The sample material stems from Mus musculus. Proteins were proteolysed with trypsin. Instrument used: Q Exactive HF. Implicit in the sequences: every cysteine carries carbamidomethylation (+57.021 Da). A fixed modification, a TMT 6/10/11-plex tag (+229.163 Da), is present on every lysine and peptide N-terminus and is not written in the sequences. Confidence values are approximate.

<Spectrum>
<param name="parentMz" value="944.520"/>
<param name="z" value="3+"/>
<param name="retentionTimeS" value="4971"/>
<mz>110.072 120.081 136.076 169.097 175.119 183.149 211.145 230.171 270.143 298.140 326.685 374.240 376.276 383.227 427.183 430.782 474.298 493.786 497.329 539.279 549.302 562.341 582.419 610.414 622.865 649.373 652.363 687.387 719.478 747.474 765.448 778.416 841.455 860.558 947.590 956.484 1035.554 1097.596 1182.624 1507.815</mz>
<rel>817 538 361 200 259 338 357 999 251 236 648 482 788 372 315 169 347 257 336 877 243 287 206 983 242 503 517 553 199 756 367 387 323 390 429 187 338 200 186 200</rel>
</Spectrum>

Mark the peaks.
y1 +K 376.276, y3 +GE 562.341, y4 +S 649.373, y5 +E 778.416, y8 +GSI 1035.554, y9 +F 1182.624, b3 +GPL 497.329, b4 +L 610.414, b5 +H 747.474, b5^2+ 374.240, b6 +I 860.558, b6^2+ 430.782, b7 +S 947.590, b7^2+ 474.298, b10^2+ +PAE 622.865, b11^2+ +E 687.387, a4 582.419, a5 719.478, int(PA) 169.097, int(PL-28) 183.149, int(PL) 211.145, int(PAE) 298.140, int(PAEE) 427.183, imm H 110.072, imm F 120.081, imm Y 136.076, tag ion 230.171

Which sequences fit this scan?
GPLLHISPAEELYFGSIESGEK (prob. 0.99)

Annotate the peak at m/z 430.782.
m/z 430.782, ion b6^2+, the first 6 residues (GPLLHI), charge 2+.

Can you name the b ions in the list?
b3, b4, b5, b6, b7, b10 and b11.

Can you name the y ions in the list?
y1, y3, y4, y5, y8 and y9.